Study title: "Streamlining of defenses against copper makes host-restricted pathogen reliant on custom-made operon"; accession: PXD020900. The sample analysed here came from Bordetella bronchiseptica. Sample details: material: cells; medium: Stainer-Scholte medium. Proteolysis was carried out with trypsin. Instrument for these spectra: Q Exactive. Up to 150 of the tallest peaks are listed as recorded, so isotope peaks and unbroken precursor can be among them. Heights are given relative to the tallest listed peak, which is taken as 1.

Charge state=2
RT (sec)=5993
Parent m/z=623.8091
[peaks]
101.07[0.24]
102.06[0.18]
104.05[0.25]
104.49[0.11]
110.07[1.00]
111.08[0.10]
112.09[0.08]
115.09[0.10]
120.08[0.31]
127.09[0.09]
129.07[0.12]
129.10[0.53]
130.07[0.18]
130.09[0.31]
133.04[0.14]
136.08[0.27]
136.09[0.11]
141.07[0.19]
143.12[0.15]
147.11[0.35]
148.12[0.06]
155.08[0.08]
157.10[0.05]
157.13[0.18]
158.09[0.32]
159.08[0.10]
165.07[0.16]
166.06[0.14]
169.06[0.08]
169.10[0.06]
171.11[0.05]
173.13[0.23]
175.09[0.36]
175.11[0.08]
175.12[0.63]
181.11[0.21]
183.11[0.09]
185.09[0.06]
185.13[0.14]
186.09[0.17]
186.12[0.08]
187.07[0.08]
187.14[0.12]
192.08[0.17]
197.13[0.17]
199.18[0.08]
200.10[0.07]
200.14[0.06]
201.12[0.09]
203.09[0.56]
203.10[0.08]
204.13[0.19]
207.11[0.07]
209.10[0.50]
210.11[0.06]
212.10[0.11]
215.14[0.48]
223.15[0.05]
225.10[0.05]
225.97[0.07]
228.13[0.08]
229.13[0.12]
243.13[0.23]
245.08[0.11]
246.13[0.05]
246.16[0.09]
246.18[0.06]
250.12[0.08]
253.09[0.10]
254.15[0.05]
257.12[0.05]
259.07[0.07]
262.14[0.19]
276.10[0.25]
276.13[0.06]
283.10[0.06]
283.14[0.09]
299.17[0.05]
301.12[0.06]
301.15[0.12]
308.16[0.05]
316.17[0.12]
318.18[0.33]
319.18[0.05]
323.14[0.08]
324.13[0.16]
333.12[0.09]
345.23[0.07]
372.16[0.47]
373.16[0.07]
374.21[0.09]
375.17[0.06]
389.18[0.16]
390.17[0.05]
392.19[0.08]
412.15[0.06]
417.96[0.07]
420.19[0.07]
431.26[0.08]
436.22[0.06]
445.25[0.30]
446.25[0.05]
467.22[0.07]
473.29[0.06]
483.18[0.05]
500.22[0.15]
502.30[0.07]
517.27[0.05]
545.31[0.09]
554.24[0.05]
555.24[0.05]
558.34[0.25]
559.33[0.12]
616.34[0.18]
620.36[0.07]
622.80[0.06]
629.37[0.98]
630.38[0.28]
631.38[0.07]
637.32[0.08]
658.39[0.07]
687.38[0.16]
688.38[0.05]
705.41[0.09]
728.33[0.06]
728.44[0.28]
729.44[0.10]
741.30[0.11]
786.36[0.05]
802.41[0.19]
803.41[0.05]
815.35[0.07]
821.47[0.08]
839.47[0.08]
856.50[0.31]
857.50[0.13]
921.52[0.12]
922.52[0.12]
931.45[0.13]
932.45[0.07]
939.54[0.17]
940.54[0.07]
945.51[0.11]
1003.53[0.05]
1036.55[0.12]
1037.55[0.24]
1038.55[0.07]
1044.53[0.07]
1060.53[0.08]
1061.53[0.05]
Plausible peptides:
#1 MAIEDAGGAINGK | 0.99
Formula: C51H87N15O19S; Intensity explained: 21%; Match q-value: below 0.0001; Species: Bordetella bronchiseptica; Order not fixed by the main ion series: M1-A2
Peaks accounted for: 102.06 [imm. E], 104.05 [imm. M], 129.10 [y1-H2O], 130.09 [y1-NH3], 147.11 [y1], 148.12 [y1 isotope], 175.09 [a2], 186.12 [y2-H2O], 203.09 [b2], 204.13 [y2], 301.15 [y3-NH3], 316.17 [b3], 318.18 [y3], 431.26 [y4], 502.30 [y5], 616.34 [y7], 687.38 [y8], 688.38 [y8 isotope], 802.41 [y9], 803.41 [y9 isotope], 931.45 [y10], 932.45 [y10 isotope], 1044.53 [y11]
Further peaks fit a co-eluting peptide: EIM(ox)QVALAQAR/2 at m/z 623.33, with 175.12 [y1], 243.13 [b2], 246.16 [y2], 374.21 [y3], 390.17 [b3], 445.25 [y4], 558.34 [y5], 629.37 [y6], 728.44 [y7], 856.50 [y8], 1003.53 [y9]